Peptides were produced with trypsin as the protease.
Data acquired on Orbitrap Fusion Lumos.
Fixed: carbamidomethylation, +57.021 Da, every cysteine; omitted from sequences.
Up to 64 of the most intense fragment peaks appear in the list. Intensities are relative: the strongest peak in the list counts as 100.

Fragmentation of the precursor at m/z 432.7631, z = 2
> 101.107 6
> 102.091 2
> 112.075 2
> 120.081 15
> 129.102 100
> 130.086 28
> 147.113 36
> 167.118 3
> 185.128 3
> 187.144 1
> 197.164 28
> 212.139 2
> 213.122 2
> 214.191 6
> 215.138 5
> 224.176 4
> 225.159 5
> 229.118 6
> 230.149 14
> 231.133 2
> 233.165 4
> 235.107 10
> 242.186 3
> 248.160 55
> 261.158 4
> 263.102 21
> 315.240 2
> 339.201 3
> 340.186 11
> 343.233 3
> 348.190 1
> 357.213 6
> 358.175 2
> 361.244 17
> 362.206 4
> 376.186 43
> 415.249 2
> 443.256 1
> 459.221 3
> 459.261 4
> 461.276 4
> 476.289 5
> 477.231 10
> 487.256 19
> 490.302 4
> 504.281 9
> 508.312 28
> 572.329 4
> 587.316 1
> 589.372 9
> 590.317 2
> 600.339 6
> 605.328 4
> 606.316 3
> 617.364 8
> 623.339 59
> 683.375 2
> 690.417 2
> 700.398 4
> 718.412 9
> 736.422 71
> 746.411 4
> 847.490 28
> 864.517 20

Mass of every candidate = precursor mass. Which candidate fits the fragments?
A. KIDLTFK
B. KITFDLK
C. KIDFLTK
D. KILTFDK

Option C. Compare the matched b and y ions: 7 for A, 8 for B, 11 for C and 5 for D.

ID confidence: 99%
Ions assigned: a1 = 101.11 | imm F = 120.08 | y1-H2O = 129.10 | y1-NH3 = 130.09 | y1 = 147.11 | internal-LT-CO = 187.14 | a2 = 214.19 | internal-LT = 215.14 | b2-H2O = 224.18 | b2-NH3 = 225.16 | internal-ID = 229.12 | y2-H2O = 230.15 | y2-NH3 = 231.13 | internal-FL-CO = 233.17 | internal-DF-CO = 235.11 | b2 = 242.19 | y2 = 248.16 | internal-FL = 261.16 | internal-DF = 263.10 | b3-H2O = 339.20 | b3-NH3 = 340.19 | y3-H2O = 343.23 | b3 = 357.21 | y3 = 361.24 | internal-FLT = 362.21 | internal-IDF = 376.19 | a4 = 476.29 | internal-DFLT = 477.23 | b4-NH3 = 487.26 | y4-H2O = 490.30 | b4 = 504.28 | y4 = 508.31 | a5 = 589.37 | b5-NH3 = 600.34 | y5-H2O = 605.33 | y5-NH3 = 606.32 | b5 = 617.36 | y5 = 623.34 | a6 = 690.42 | b6-H2O = 700.40 | b6 = 718.41 | y6 = 736.42 | precursor = 864.52